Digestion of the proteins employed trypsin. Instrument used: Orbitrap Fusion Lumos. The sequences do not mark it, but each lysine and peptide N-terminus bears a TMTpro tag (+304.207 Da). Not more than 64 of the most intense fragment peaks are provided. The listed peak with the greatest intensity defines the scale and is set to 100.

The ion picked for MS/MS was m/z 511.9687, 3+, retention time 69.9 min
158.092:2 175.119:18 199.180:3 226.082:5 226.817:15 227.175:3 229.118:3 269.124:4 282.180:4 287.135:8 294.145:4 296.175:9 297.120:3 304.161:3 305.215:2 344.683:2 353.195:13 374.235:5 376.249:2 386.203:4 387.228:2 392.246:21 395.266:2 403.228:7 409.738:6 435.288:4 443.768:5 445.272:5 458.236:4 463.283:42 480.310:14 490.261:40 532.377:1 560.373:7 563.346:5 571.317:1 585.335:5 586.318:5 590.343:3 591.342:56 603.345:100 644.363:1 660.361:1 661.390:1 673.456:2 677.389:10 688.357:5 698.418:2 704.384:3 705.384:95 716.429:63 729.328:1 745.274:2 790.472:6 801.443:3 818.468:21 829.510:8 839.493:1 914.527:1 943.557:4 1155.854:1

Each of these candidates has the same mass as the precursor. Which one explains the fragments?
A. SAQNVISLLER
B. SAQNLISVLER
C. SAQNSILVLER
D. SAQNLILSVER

Best fit: D

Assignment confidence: 0.99
Ions assigned: 158.092 = y1-NH3, 175.119 = y1, 199.180 = int LI-CO, 227.175 = int LI, 229.118 = int VE, 287.135 = y2-NH3, 304.161 = y2, 305.215 = whole tag, 386.203 = y3-NH3, 392.246 = b1, 403.228 = y3, 435.288 = a2, 445.272 = b2-H2O, 463.283 = b2, 490.261 = y4, 563.346 = a3, 585.335 = y5-H2O, 586.318 = y5-NH3, 591.342 = b3, 603.345 = y5, 677.389 = a4, 688.357 = b4-NH3, 698.418 = y6-H2O, 705.384 = b4, 716.429 = y6, 790.472 = a5, 801.443 = b5-NH3, 818.468 = b5, 829.510 = y7, 914.527 = b6-NH3, 943.557 = y8